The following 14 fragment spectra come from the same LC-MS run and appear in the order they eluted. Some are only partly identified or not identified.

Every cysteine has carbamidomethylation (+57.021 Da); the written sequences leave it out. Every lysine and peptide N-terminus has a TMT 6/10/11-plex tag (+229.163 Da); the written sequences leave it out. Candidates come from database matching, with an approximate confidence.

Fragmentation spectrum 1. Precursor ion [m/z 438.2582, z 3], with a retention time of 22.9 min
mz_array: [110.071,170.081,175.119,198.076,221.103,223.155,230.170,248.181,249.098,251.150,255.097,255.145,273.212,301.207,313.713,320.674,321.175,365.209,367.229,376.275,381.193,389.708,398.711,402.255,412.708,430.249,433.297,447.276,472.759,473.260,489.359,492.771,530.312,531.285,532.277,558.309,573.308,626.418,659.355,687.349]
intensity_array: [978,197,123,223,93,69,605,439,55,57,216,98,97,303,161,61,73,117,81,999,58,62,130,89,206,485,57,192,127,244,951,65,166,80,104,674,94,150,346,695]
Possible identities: {"AEQEHLK": 0.90}
Elemental formula: C52[13C]8H99N13[15N]2O17; Bonds covered: 6 of 6
Ions assigned:
- 376.275: y1 +K
- 489.359: y2 +L
- 626.418: y3 +H
- 313.713: y3^2
- 301.207: b1 +A
- 430.249: b2 +E
- 558.309: b3 +Q
- 687.349: b4 +E
- 412.708: b5^2 +H
- 273.212: a1
- 402.255: a2
- 530.312: a3
- 659.355: a4
- 223.155: int. HL-28
- 251.150: int. HL
- 110.071: imm H
- 230.170: intact tag

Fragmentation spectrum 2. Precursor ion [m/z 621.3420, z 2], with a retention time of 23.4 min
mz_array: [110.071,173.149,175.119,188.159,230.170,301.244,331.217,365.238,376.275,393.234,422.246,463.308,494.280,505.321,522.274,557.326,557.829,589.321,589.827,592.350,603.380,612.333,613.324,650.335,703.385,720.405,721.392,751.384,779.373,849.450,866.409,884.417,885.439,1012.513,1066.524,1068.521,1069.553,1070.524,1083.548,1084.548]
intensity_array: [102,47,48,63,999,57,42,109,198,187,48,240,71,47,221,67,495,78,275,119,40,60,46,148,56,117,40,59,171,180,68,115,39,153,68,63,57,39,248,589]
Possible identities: {"SFGEESK": 0.55, "other": 0.45}
Ions assigned:
- 376.275: y1 +K
- 463.308: y2 +S
- 592.350: y3 +E
- 721.392: y4 +E
- 650.335: b4
- 779.373: b5 +E
- 866.409: b6 +S
- 703.385: y4-18
- 751.384: a5
- 612.333: precursor-18^2
- 230.170: intact tag

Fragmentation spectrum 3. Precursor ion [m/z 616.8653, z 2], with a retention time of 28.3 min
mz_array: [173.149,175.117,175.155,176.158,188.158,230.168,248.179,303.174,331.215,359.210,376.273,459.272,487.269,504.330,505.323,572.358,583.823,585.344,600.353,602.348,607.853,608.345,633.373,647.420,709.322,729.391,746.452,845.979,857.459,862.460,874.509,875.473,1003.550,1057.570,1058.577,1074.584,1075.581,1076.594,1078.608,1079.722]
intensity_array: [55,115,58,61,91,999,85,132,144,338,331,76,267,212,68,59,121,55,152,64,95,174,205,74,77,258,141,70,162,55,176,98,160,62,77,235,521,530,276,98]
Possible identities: no peptide assigned

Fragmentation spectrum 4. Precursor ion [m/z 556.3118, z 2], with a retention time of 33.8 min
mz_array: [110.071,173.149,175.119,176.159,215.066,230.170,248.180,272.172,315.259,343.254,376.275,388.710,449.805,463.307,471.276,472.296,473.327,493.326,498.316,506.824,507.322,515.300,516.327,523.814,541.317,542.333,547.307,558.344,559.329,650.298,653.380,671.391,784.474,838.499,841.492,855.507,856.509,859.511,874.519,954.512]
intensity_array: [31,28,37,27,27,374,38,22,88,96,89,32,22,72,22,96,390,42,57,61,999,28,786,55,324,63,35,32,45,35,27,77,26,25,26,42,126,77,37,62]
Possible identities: none found

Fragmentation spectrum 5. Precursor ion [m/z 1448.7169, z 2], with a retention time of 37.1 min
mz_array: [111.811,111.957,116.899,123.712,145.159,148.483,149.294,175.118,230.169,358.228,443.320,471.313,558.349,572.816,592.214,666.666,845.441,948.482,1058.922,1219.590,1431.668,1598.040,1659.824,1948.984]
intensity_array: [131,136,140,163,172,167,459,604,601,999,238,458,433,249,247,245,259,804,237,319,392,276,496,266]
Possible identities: {"QLSTSSDTSTPTSSGSQVAASTSQPVR": 0.90}
Elemental formula: C114[13C]4H199N34[15N]O49; Bonds covered: 7 of 26
Ions assigned:
- 175.118: y1 +R
- 845.441: y8
- 1659.824: y17
- 358.228: b1 +Q
- 471.313: b2 +L
- 558.349: b3 +S
- 948.482: b7
- 1219.590: b10-18
- 443.320: a2
- 230.169: intact tag

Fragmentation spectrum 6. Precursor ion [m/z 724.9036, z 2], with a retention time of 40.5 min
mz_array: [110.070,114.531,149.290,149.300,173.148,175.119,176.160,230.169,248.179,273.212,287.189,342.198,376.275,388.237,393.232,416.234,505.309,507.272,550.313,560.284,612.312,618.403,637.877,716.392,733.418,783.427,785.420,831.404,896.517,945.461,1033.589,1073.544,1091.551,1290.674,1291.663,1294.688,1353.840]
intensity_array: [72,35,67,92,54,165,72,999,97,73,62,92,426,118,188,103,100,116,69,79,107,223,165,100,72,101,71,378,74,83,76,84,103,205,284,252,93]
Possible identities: {"GEGSGVDLEK": 0.90}
Elemental formula: C56[13C]8H107N13[15N]2O22; Bonds covered: 7 of 9
Ions assigned:
- 376.275: y1 +K
- 505.309: y2 +E
- 618.403: y3 +L
- 733.418: y4 +D
- 1033.589: y8
- 287.189: b1 +G
- 416.234: b2 +E
- 560.284: b4 +GS
- 831.404: b7 +GVD
- 1073.544: b9 +LE
- 388.237: a2
- 716.392: precursor-17^2
- 230.169: intact tag

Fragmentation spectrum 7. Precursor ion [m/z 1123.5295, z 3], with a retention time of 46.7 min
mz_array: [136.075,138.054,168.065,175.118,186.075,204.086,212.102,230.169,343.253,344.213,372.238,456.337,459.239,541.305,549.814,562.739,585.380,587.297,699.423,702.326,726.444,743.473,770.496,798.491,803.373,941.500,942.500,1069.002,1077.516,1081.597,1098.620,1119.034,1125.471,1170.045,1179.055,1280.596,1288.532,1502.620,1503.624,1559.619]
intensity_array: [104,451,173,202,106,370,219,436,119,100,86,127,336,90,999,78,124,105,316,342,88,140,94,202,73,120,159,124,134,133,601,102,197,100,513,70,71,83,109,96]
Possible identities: none found

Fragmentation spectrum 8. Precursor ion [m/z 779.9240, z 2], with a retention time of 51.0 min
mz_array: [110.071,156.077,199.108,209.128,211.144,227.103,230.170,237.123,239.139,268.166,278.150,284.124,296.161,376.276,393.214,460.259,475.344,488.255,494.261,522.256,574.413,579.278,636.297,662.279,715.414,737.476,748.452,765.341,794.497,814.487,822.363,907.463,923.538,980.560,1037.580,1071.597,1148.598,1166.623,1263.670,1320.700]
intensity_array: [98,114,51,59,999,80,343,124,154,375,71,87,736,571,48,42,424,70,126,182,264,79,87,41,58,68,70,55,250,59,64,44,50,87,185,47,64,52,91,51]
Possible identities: {"YSLSMGSEVK": 0.20, "EEPPEPFQK": 0.10, "other": 0.70}
Another sequence also explains some of the peaks.
Ions assigned for the first candidate:
- 376.276: y1 +K
- 475.344: y2 +V
- 748.452: y5 +GSE
- 1166.623: y9
- 1148.598: y9-18
- 230.170: intact tag

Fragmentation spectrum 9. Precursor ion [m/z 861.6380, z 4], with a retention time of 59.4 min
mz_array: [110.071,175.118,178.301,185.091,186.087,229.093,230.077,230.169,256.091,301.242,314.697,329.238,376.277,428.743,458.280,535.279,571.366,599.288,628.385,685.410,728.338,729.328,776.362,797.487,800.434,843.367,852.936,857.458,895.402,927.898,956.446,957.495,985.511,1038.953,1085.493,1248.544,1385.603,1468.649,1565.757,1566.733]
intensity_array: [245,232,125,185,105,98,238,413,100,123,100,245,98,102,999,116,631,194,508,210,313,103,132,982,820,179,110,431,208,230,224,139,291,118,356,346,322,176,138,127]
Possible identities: unidentified
Part of the spectrum fits: VEIGGDGQTTDGTEPSHM[Oxidation]HYELDENYFR (4+, m/z 861.39): y1 175.118, b2 458.280, b3 571.366, b4 628.385, b5 685.410, y5 728.338, b6 800.434, y6 843.367, b7 857.458, y7 956.446, b8 985.511, y8 1085.493, y10 1385.603

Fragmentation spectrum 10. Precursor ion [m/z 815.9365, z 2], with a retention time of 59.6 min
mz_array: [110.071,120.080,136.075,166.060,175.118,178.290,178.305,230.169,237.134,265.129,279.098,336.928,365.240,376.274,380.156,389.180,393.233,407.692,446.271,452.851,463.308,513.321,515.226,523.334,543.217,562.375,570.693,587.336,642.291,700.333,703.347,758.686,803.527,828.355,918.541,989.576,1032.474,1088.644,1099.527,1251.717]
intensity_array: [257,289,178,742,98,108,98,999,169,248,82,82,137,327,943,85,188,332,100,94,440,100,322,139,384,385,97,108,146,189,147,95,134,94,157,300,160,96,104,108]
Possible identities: not identified

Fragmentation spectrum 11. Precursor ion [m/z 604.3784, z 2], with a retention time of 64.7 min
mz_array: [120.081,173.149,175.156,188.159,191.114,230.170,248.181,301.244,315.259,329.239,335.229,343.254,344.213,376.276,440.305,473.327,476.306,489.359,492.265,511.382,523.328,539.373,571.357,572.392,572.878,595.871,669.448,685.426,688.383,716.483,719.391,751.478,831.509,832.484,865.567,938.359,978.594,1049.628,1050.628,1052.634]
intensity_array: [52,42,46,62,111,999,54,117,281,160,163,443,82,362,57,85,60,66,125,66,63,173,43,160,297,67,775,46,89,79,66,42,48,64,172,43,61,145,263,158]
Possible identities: no reliable match

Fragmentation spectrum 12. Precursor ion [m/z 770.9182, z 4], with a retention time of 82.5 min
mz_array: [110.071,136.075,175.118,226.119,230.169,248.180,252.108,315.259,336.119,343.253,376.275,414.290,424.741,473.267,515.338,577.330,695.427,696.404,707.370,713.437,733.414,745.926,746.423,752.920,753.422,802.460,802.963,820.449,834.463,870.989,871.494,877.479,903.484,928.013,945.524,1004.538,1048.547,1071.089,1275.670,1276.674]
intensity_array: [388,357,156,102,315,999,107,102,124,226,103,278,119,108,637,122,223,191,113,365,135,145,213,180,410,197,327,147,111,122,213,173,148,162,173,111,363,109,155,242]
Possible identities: no reliable match

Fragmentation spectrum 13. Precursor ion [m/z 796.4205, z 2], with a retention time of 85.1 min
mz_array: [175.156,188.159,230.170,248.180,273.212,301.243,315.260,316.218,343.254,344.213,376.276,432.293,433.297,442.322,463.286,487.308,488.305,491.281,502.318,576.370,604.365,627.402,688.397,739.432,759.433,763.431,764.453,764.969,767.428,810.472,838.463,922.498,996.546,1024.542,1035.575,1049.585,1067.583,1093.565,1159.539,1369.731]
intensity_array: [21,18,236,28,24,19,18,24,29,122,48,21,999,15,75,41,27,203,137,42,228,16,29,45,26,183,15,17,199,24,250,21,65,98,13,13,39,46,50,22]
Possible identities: unidentified

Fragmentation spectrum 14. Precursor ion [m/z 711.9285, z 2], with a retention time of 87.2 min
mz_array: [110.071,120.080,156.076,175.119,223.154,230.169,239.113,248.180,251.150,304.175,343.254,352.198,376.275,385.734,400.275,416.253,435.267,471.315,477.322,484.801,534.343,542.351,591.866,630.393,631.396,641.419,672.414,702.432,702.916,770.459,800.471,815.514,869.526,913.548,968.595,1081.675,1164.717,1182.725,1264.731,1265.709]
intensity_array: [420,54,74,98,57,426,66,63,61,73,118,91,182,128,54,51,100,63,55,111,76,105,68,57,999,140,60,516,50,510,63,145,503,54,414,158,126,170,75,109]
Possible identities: unknown

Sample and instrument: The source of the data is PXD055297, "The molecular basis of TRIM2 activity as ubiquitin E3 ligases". Species in the dataset: Homo sapiens and Mus musculus. The study identifies ubiquitination substrates of the E3 ligase TRIM2 with ubiquitin-specific proximity labelling and TMT proteomics in transfected HEK293-T cells, maps TMEM106B ubiquitination sites and interactors, and profiles the full proteome of wild type versus TRIM2/TRIM3 double knockout mouse stem cell-derived neurons. Experimental condition: method: TMT isobaric labelling, high pH reversed-phase fractionation, nanoLC-MS/MS DDA; fraction: fraction 7. Proteolysis was carried out with trypsin. Method used for fragmentation: HCD.